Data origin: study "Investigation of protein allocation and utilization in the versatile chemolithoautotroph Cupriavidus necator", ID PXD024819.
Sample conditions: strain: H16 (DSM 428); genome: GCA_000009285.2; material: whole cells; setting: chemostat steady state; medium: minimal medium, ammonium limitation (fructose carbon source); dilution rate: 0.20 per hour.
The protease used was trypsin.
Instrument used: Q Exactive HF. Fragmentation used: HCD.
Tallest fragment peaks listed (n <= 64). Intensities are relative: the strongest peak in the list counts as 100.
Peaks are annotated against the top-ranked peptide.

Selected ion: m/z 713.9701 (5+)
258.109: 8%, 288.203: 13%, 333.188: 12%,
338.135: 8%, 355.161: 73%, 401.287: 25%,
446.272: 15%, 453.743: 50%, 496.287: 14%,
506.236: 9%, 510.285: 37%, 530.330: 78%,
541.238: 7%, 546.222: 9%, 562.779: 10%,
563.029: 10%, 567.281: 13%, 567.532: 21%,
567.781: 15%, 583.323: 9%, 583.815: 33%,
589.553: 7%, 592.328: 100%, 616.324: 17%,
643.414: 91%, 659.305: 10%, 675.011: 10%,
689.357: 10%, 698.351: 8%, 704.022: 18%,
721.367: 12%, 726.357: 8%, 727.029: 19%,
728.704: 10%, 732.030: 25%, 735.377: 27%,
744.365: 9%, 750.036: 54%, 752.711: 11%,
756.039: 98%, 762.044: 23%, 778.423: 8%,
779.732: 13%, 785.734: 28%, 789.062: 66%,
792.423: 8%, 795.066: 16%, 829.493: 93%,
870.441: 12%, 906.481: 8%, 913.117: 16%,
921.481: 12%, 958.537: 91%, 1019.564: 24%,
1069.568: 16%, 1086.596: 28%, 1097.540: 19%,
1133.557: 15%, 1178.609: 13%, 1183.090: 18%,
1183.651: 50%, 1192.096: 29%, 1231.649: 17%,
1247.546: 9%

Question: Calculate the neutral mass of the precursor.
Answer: Computed: 3564.814 Da. Method: (m/z − 1.00728) × 5.

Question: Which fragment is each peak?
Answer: y2 +IR (288.203), y3 +I (401.287), y4 +E (530.330), y5 +L (643.414), y6 +W (829.493), y7 +E (958.537), y8 +Q (1086.596), y9 +P (1183.651), y9²⁺ (592.328), b6 (778.423), b7 +Q (906.481), b7²⁺ (453.743), b8 +I (1019.564), b8²⁺ (510.285), b10 +PD (1231.649), b10²⁺ (616.324), b12²⁺ +TH (735.377), b17³⁺ (675.011), b18³⁺ +S (704.022), b20³⁺ +SS (762.044), b21²⁺ +V (1192.096), b21³⁺ (795.066), b24³⁺ +PQE (913.117), y8-NH3 (1069.568), y9-H2O²⁺ (583.323), y9-NH3²⁺ (583.815), b20-H2O²⁺ (1133.557), b21-H2O²⁺ (1183.090), int. EQ (258.109), int. PQE (355.161), int. PQEW (541.238)

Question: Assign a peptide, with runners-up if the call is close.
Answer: IREIHEQIPDTHLVM(ox)HGSSSVPQEWLEIIR
How sure: confident
Other candidates: none